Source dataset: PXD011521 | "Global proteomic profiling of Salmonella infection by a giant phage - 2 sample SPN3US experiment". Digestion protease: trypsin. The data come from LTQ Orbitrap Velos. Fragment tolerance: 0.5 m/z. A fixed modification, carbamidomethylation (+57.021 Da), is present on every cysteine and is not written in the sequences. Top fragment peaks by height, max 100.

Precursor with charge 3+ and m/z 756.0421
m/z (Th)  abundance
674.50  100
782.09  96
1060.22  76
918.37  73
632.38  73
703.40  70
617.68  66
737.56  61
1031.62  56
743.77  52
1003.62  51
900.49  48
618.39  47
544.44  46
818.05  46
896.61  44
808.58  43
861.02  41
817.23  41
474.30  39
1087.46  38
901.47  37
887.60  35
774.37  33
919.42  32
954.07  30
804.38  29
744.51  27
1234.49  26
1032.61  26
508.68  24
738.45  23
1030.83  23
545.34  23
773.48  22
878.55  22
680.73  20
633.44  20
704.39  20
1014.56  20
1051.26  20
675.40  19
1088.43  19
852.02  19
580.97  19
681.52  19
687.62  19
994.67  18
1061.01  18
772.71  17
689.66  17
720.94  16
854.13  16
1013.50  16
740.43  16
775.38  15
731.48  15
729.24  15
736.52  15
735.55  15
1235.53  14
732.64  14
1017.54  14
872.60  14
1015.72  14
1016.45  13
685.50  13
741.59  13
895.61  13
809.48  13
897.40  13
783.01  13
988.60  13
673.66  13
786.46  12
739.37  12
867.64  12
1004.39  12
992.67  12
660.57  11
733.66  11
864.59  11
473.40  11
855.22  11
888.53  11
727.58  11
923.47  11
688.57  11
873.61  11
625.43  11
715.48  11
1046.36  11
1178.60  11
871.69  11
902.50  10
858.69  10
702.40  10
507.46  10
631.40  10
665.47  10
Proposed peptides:
#1 HYTVEEWAAFINTASADVLK selected as M+1 (probable, 90%)
Mods: none
Chemical formula: C104H153N25O32
Calculated mass: 2264.1113 Da
Explained intensity: 48%
Order taken from the database: H1-A8
Peaks accounted for: 474.30 is y4 | 545.34 is y5 | 632.38 is y6 | 703.40 is y7 | 804.38 is y8 | 918.37 is y9 | 1031.62 is y10 | 1178.60 is y11 | 625.43 is y12++ | 1016.45 is b8 | 1087.46 is b9 | 544.44 is b9++ | 1234.49 is b10 | 617.68 is b10++ | 674.50 is b11++ | 731.48 is b12++ | 782.09 is b13++ | 817.23 is b14++ | 861.02 is b15++ | 896.61 is b16++ | 954.07 is b17++ | 1003.62 is b18++ | 1060.22 is b19++ | 786.46 is y8-H2O | 633.44 is y6 13C | 704.39 is y7 13C | 919.42 is y9 13C | 1032.61 is y10 13C | 1088.43 is b9 13C | 1235.53 is b10 13C